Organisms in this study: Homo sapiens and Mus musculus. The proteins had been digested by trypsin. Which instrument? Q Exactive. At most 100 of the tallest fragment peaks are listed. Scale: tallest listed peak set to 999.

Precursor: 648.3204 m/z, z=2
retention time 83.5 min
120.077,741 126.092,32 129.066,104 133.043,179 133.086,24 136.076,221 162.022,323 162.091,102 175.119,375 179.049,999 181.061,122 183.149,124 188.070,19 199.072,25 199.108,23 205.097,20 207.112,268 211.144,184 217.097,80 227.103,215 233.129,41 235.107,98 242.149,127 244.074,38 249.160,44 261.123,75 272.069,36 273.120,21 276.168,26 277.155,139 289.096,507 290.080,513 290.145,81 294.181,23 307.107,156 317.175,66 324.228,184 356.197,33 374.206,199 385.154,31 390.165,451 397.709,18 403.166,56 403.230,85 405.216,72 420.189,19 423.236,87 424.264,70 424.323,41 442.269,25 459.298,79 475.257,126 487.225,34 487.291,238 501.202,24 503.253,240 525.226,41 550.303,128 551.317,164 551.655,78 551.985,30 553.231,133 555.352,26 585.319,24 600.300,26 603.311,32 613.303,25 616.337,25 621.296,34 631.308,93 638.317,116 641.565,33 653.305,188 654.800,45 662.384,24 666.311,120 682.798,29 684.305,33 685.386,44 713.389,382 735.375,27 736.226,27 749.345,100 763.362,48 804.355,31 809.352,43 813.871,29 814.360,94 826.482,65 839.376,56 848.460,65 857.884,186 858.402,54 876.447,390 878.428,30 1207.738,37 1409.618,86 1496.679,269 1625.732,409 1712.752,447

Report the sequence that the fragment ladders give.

Charge 2+ and m/z 648.3204 put the neutral mass of the precursor at 1294.626 Da.

Beginning at water plus a proton (19.018), read the y ions from the C-terminus:
y1 179.049: +160.031 = C(+57.02)
y2 307.107: +128.058 = Q
y3 420.189: +113.082 = L/I
y? 809.352: +389.163 = an unread stretch
Remainder from the last y ion to MH+: 486.28 = an unread stretch

b series, N-terminal residue first, counted from a proton (1.007):
b2 261.123: +260.116 = a mass that would fit L/I + M(+15.99), or P + Y
b3 374.206: +113.083 = L/I
b4 487.291: +113.085 = L/I
b6 713.389: +226.098 = a mass that would fit E + P
b7 876.447: +163.058 = Y
What remains between the final b ion and the whole peptide (MH+, less water)? 401.18 = an unread stretch

Sequence with mass gaps: {260.116}LL{226.098}YLQC[Carbamidomethyl]. Each L may be isoleucine.

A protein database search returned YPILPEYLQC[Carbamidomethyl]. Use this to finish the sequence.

260.116 = YP (calculated 260.116)
226.098 = PE (calculated 226.095)
Peptide mass: 1294.627 Da (calculated).

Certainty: 0.99
Peak annotations:
133.043 immonium C(cam)
136.076 immonium Y
179.049 y1
233.129 a2
261.123 b2
289.096 y2-H2O
290.080 y2-NH3
307.107 y2
324.228 PIL internal
356.197 b3-H2O
374.206 b3
390.165 PEY internal
403.166 y3-NH3
405.216 YLQ internal
420.189 y3
459.298 a4
487.291 b4
503.253 LPEY internal
631.308 PEYLQ internal
713.389 b6
809.352 y6
848.460 a7
876.447 b7